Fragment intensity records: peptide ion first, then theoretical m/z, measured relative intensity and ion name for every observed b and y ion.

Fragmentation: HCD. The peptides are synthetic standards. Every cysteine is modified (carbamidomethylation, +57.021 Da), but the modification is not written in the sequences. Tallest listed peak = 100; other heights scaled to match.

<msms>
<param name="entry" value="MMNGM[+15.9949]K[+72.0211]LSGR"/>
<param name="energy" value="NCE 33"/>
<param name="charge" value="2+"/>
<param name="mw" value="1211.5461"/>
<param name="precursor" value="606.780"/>
<productMz>175.119 232.140 263.088 319.172 377.131 390.208 418.718 432.257 434.153 475.740 541.260 581.188 632.373 779.408 836.429 950.472 1081.513</productMz>
<intensity>27 25 30 72 9 6 6 56 3 10 7 2 54 13 50 100 21</intensity>
<ion>"y1" "y2" "b2" "y3" "b3" "y6(2+)" "y7(2+)" "y4" "b4" "y8(2+)" "y9(2+)" "b5" "y5" "y6" "y7" "y8" "y9"</ion>
</msms>

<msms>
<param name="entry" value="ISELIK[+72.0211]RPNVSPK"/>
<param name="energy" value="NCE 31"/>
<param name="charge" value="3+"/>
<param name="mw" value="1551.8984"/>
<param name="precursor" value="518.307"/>
<productMz>147.113 201.123 244.166 330.166 331.198 399.235 430.266 443.250 555.835 556.334 562.327 612.377 641.362 676.898 703.904 720.414 797.463 997.579 1110.663</productMz>
<intensity>17 33 46 13 8 4 3 4 25 12 1 21 4 40 1 100 4 1 9</intensity>
<ion>"y1" "b2" "y2" "b3" "y3" "y7(2+)" "y4" "b4" "y9(2+)" "b5" "b9(2+)" "y10(2+)" "y6" "y11(2+)" "b12(2+)" "y12(2+)" "y7" "y8" "y9"</ion>
</msms>

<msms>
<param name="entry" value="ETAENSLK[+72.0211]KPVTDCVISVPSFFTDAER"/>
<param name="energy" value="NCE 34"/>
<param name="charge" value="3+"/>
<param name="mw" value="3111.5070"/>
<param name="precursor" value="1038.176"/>
<productMz>175.119 231.098 302.135 304.162 375.199 431.177 490.226 535.251 584.785 591.273 632.252 734.378 738.342 745.336 885.410 945.452 972.442 1069.495 1073.547 1168.563 1255.595 1269.668 1368.679 1467.748 1485.743 1492.240</productMz>
<intensity>8 2 2 1 12 2 2 3 1 3 2 1 6 1 6 3 6 100 2 8 22 4 12 2 2 1</intensity>
<ion>"y1" "b2" "b3" "y2" "y3" "b4" "y4" "y9(2+)" "y10(2+)" "y5" "b6" "y13(2+)" "y6" "b7" "y7" "b8" "y8" "y9" "b9" "y10" "y11" "b11" "y12" "y13" "b13" "y26(2+)"</ion>
</msms>